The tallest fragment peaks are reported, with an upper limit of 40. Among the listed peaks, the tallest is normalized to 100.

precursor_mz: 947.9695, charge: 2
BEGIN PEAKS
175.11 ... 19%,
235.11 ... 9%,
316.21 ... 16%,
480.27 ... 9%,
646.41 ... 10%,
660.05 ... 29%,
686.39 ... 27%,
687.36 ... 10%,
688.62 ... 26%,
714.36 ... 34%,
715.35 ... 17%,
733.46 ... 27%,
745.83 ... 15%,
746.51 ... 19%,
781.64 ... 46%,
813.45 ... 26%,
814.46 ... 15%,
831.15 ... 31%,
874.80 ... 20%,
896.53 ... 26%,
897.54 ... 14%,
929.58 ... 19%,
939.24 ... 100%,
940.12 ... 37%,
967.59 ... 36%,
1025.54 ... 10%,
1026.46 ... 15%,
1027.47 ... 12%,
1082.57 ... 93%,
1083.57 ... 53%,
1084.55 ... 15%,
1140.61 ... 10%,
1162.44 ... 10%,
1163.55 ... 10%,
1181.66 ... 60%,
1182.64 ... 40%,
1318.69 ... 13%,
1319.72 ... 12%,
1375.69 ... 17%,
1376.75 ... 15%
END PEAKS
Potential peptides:
#1 FSVADGHVDAYSTSAVLR, 0.99
Modified residues: none; Theoretical neutral mass: 1893.9221 Da; Error: +1.2 ppm; Cleavages seen: 12 of 17
Assigned peaks:
BEGIN PEAKS
175.11 ... 19% y1+,
235.11 ... 9% b2+,
316.21 ... 16% b3-H2O+,
480.27 ... 9% ?,
646.41 ... 10% y6+,
660.05 ... 29% y12++,
686.39 ... 27% a7+,
687.36 ... 10% ?,
688.62 ... 26% y13++,
714.36 ... 34% b7+,
715.35 ... 17% b7+ isotope,
733.46 ... 27% y7+,
745.83 ... 15% y14++ or b15-H2O++,
746.51 ... 19% ?,
781.64 ... 46% y15++,
813.45 ... 26% b8+,
814.46 ... 15% b8+ isotope,
831.15 ... 31% y16++,
874.80 ... 20% y17++,
896.53 ... 26% y8+,
897.54 ... 14% y8+ isotope,
929.58 ... 19% ?,
939.24 ... 100% parent-H2O++,
940.12 ... 37% ?,
967.59 ... 36% y9+,
1025.54 ... 10% ?,
1026.46 ... 15% ?,
1027.47 ... 12% ?,
1082.57 ... 93% y10+,
1083.57 ... 53% y10+ isotope,
1084.55 ... 15% ?,
1140.61 ... 10% ?,
1162.44 ... 10% b11+,
1163.55 ... 10% y11-H2O+,
1181.66 ... 60% y11+,
1182.64 ... 40% y11+ isotope,
1318.69 ... 13% y12+,
1319.72 ... 12% y12+ isotope,
1375.69 ... 17% y13+,
1376.75 ... 15% y13+ isotope
END PEAKS

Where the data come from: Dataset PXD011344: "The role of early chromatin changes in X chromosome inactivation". Sample source (organism): Mus musculus. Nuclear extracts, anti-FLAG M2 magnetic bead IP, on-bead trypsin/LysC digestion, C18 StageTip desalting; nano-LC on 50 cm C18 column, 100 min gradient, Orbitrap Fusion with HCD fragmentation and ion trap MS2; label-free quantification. Sample conditions: strain: TX1072 female embryonic stem cell line or derived clone; material: embryonic stem cell nuclear extract; extract: anti-FLAG immunoprecipitation, on-bead digest. Digested with trypsin. Instrument and fragmentation method: Orbitrap Fusion, HCD. Low-resolution MS/MS; allow 0.5 m/z on fragment masses.